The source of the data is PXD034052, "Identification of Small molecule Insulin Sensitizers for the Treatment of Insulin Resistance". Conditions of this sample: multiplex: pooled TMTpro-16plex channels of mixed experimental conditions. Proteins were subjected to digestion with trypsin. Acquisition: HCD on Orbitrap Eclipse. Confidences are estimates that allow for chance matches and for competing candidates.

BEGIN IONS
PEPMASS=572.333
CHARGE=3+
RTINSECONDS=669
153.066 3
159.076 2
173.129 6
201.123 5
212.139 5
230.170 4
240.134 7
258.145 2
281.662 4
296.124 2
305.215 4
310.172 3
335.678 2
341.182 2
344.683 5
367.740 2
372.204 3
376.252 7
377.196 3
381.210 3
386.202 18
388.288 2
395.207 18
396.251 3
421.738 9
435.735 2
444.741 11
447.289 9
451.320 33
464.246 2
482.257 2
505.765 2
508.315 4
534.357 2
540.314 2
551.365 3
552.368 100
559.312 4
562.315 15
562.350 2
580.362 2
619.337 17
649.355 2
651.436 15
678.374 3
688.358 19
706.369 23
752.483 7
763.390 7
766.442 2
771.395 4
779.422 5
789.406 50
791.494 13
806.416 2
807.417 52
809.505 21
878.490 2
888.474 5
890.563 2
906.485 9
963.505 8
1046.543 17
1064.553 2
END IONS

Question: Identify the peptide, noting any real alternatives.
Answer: (tmtpro)-AADGSTVGTVTK(tmtpro) - secure, 99%

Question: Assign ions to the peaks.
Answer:
y2: 552.368
b6: 807.417
b6-H2O: 789.406
y1: 451.320
b5: 706.369
y5: 809.505
b5-H2O: 688.358
b4: 619.337
b9-H2O: 1046.543
y3: 651.436
b3: 562.315
y5-H2O: 791.494
b2: 447.289
b7: 906.485
b8: 963.505
b1: 376.252
internal TVG-H2O: 240.134
y4: 752.483
internal TV-CO: 173.129
b7-H2O: 888.474
internal TV: 201.123
a6: 779.422
intact tag: 305.215
a5: 678.374
y5-H2O++: 396.251
b9: 1064.553
y2-H2O: 534.357
internal TVG: 258.145
y8-NH3++: 540.314
y4-H2O++: 367.740
internal GT: 159.076
a7: 878.490
y6-H2O: 890.563

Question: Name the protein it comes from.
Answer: Smoothelin (Smtn, Q921U8), residues 655 to 666.

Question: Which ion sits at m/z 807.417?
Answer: The peak at m/z 807.417 is assigned to b6, which represents the first 6 residues (AADGST), charge 1+.

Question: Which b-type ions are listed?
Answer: b1, b2, b3, b4, b5, b6, b7, b8 and b9.